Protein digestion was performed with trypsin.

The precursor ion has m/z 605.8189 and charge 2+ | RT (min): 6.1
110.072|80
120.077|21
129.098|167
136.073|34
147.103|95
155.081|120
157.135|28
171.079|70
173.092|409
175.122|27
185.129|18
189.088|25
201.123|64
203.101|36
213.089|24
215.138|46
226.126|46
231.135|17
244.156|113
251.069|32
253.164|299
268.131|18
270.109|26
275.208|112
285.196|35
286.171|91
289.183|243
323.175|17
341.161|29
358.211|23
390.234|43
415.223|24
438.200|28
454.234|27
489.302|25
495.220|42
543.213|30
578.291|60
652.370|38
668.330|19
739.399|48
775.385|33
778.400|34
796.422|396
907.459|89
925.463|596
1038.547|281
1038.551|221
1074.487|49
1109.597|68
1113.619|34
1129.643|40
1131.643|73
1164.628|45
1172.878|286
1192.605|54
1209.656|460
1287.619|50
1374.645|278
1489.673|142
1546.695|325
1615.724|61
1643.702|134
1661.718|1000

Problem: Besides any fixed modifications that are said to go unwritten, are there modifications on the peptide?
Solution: No modification to report.

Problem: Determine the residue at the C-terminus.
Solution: K, that is, lysine.

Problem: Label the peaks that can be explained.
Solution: 275.208 (y2 +KK); 390.234 (y3 +D); 489.302 (y4 +V); 652.370 (y5 +Y); 739.399 (y6 +S); 796.422 (y7 +G); 925.463 (y8 +E); 1038.547 (y9 +I); 173.092 (b2 +TA); 415.223 (b4 +IE); 907.459 (y8-H2O); 155.081 (b2-H2O); 454.234 (b5-H2O)

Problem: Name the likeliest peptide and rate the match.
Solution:
1) TAIEGSYVDKK (prob. 99%)

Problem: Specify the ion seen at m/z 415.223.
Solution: That's b4 at m/z 415.223, in other words the first 4 residues (TAIE), charge 1+.

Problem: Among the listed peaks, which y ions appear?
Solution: y2, y3, y4, y5, y6, y7, y8 and y9.

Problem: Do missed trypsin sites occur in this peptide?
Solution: Missed sites: 1, after K10.

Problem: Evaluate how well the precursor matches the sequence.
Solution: The computed m/z is 605.8193; the error is therefore -0.7 ppm.